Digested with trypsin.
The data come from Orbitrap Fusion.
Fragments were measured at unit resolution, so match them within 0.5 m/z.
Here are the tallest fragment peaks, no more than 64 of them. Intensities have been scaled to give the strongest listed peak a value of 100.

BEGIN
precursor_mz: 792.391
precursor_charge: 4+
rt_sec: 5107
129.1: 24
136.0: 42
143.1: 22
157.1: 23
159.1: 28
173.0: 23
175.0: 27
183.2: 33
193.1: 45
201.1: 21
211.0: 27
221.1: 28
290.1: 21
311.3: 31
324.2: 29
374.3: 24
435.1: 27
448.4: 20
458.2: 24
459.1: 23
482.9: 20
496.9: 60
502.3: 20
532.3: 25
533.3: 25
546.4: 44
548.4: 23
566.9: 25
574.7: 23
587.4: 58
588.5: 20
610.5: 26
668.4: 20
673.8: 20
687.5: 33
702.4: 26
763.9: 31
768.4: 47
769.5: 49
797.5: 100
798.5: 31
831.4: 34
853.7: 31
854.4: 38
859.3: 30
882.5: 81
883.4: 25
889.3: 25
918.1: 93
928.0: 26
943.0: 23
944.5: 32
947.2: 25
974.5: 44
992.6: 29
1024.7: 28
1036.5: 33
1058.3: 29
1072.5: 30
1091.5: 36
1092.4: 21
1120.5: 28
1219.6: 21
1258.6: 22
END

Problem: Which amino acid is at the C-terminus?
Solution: Lysine, written K.

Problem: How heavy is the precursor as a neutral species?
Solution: The neutral mass is 3165.535 Da, from (m/z − 1.00728) × 4.

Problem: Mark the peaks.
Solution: 587.4 y(4), 702.4 y(5), 831.4 y(6), 944.5 y(7), 1072.5 y(8), 1258.6 y(10), 687.5 y(11)++, 797.5 y(13)++, 854.4 y(14)++, 882.5 y(15)++, 918.1 y(16)++, 974.5 y(17)++, 129.1 b(2), 1120.5 b(11), 1219.6 b(12), 610.5 b(12)++, 136.0 immonium Y, 588.5 y(4) M+1

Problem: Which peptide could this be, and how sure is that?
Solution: {"GAPLLGEHTDEVLAGLGYDADQIEDFHRK": 0.99}

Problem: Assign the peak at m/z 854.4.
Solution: It is y(14)++ at m/z 854.4: the last 14 residues (LGYDADQIEDFHRK), charge 2+.

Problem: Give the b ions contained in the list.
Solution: b2, b11 and b12.